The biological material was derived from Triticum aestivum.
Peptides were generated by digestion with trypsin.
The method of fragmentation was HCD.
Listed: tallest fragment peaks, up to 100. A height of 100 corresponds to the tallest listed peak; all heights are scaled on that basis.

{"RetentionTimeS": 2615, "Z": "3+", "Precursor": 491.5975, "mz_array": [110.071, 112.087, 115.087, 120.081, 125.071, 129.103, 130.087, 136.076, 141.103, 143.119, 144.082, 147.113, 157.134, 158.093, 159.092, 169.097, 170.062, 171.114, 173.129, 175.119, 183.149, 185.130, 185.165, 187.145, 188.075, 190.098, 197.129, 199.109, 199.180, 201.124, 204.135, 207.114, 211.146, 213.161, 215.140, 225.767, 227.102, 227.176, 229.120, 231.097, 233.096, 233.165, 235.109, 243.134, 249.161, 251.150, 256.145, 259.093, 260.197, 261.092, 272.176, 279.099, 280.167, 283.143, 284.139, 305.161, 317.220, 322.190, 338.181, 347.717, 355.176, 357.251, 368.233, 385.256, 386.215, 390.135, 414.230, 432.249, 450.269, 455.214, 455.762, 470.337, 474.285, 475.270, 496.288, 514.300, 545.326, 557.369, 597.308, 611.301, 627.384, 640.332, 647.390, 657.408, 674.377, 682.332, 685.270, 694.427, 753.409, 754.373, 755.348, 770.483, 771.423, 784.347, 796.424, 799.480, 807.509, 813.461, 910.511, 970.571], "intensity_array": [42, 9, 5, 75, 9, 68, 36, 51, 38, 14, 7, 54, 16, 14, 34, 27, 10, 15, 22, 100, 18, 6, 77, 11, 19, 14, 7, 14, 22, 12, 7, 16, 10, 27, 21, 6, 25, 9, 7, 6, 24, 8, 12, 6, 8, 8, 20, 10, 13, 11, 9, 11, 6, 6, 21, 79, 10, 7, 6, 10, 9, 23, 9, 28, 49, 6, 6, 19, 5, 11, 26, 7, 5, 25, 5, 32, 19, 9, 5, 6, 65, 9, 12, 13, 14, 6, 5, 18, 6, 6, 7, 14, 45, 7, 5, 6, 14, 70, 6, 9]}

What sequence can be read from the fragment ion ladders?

Since the precursor at m/z 491.5975 has charge 3+, its neutral mass is 1471.771 Da.

y ions: C-terminus first, starting mass water plus a proton (19.018):
y1 147.113: +128.095 = K
y2 260.197: +113.084 = L/I
y3 357.251: +97.054 = P
y4 470.337: +113.086 = L/I
y5 557.369: +87.032 = S
y6 694.427: +137.058 = H
y7 807.509: +113.082 = L/I
y8 970.571: +163.062 = Y
Interval from the last y ion to the full peptide (MH+): 502.21 = unidentified residues

From the N-terminus, the b series, with one proton (1.007) as its origin:
b2 261.092: +260.085 = a gap, perhaps E + M
b3 390.135: +129.043 = E

Across the two ladders, b 390.135 to the complement of y 970.571: 113.08 = L/I

These singly charged ions give only part of the sequence: [260.085]ELYLHSLPLK. L stands for leucine or isoleucine, which have the same mass.

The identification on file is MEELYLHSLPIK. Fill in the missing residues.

260.085 Da is ME, whose residues add up to 260.083.
Its calculated mass is 1471.774 Da, and the precursor gives 1471.771.

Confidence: high, 99%
Annotated peaks: 110.07 (imm. H) | 129.10 (y1-H2O+) | 130.09 (y1-NH3+) | 136.08 (imm. Y) | 147.11 (y1+) | 233.10 (a2+) | 260.20 (y2+) | 261.09 (b2+) | 347.72 (y6++) | 357.25 (y3+) | 390.14 (b3+) | 470.34 (y4+) | 557.37 (y5+) | 694.43 (y6+) | 807.51 (y7+) | 970.57 (y8+)